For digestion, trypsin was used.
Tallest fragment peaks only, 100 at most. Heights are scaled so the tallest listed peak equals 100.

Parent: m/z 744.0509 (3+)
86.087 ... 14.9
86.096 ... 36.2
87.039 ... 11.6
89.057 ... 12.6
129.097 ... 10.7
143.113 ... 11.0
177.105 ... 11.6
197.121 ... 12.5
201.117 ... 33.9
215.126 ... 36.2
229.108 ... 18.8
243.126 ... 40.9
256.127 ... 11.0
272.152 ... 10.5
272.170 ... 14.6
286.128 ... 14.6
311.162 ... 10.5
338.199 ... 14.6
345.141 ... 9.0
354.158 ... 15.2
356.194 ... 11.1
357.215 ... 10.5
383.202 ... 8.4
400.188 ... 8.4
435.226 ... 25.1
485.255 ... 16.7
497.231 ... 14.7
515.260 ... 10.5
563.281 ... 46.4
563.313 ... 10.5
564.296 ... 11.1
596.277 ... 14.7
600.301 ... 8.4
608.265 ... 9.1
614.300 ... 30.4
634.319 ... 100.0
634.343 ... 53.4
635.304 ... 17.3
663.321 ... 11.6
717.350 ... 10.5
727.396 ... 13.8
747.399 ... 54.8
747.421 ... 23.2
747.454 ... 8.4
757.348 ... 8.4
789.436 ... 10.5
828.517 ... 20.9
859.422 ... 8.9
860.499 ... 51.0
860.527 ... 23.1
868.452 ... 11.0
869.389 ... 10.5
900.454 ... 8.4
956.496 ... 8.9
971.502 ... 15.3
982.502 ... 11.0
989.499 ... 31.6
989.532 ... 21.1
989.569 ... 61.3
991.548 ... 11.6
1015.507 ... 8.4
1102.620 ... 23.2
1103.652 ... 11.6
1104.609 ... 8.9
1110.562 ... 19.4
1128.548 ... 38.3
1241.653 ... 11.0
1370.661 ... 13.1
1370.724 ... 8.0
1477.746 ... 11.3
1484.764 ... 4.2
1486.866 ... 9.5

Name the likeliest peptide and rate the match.
ELLEEIGTNEIEILAQYPR
Assignment confidence: 99%
Could also be: none

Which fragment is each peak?
y5 = 634.319, y7 = 860.499, y4 = 563.281, b10 = 1128.548, immonium L/I = 86.096, b5 = 614.300, y3 = 435.226, y6 = 747.421, y9 = 1102.620, y8 = 989.532, b4 = 485.255, y2 = 272.170, b3-H2O = 338.199, b6 = 727.396, b12 = 1370.661, TNE internal = 345.141

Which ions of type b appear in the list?
b4, b5, b6, b10 and b12.

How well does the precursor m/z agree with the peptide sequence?
Against the calculated m/z of 744.0582, the error is -9.9 ppm.